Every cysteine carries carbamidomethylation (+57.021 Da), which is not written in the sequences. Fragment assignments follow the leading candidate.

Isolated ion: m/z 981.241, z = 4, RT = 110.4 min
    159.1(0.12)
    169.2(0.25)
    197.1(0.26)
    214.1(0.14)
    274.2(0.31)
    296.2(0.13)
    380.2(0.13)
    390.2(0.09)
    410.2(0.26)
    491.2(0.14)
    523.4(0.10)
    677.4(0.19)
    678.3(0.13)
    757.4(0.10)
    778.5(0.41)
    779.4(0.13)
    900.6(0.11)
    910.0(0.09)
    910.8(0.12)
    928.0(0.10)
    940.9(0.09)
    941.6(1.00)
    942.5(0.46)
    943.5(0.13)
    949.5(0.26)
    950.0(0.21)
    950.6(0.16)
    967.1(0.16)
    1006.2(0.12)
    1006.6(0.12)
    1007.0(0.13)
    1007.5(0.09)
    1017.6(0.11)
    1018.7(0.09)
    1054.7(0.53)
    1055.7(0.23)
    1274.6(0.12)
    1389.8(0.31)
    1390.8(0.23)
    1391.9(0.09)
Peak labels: y3 390.2, y4 491.2, y5 677.4, y6 778.5, y7 941.6, y10 1274.6, y11 1389.8, y25+++ 1007.0, b3 380.2, b6 757.4, b8 1017.6, b15++ 949.5, b16++ 1006.2, y8 or b17++ 1054.7, W immonium 159.1, y6 M+1 779.4, y7 M+1 942.5, y11 M+1 1390.8
Top candidate: EIHM(ox)TEFLDKLDFYVLPVVNIDGYIYTWTTNR (prob. 0.90)
Molecular formula: C183H269N41O53S
Monoisotopic mass: 3920.9335 Da
Matched intensity: 57%
Bonds covered: 13 of 31
Measured neutral mass: 3920.935 Da

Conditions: The proteins were cleaved with trypsin. The experiment used HCD for fragmentation. Fragment masses are of low resolution, good to about 0.5 m/z.